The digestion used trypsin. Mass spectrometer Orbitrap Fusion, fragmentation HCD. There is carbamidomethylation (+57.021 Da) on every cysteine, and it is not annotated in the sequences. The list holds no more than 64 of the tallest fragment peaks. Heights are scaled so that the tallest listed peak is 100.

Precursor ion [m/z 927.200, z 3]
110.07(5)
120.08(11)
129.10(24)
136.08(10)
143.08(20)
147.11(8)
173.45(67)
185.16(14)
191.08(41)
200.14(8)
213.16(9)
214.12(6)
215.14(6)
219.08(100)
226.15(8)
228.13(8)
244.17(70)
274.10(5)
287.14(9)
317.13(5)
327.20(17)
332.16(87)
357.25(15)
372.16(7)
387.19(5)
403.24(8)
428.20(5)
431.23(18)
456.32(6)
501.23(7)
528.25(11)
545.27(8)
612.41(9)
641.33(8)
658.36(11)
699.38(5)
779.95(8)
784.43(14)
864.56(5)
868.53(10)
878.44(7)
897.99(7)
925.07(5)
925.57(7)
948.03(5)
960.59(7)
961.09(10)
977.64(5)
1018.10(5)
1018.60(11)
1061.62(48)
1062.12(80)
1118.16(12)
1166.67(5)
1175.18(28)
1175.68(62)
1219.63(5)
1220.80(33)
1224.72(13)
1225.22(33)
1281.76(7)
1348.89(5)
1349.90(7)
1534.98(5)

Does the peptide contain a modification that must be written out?
None to report.

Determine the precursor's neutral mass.
Subtract 1.00728 from the m/z and multiply the result by 3: 2778.578 Da.

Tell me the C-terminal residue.
Lysine (K)

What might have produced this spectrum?
SMLVNISDAIAMNAKPTLALIGVVIPK 99%

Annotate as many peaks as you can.
129.10 is y1-H2O | 147.11 is y1 | 185.16 is internal LV-CO | 191.08 is a2 | 200.14 is internal AK | 213.16 is internal LV | 214.12 is internal VN | 215.14 is internal TL | 219.08 is b2 | 226.15 is y2-H2O | 228.13 is internal NI | 244.17 is y2 | 274.10 is internal SDA | 317.13 is internal AMN | 327.20 is internal LVN | 332.16 is b3 | 357.25 is y3 | 387.19 is internal ISDA | 403.24 is a4 | 431.23 is b4 | 456.32 is y4 | 528.25 is b5-NH3 | 545.27 is b5 | 612.41 is y6 | 641.33 is b6-NH3 | 658.36 is b6 | 868.53 is y17++ | 925.07 is y18++ | 925.57 is y18++ iso1 | 960.59 is y19++ | 961.09 is y19++ iso1 | 1018.10 is y20++ | 1018.60 is y20++ iso1 | 1061.62 is y21++ | 1062.12 is y21++ iso1 | 1118.16 is y22++ | 1166.67 is y23-NH3++ | 1175.18 is y23++ | 1175.68 is y23++ iso1 | 1220.80 is y12 | 1224.72 is y24++ | 1225.22 is y24++ iso1 | 1348.89 is y13 | 1349.90 is y13 iso1

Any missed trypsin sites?
None present.

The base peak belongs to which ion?
m/z 219.08 = b2; the first 2 residues (SM), charge 1+.

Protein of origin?
Thiamine-monophosphate kinase (thiL, A0AA86ANB3, Sulfurospirillum multivorans), residues 53 to 79.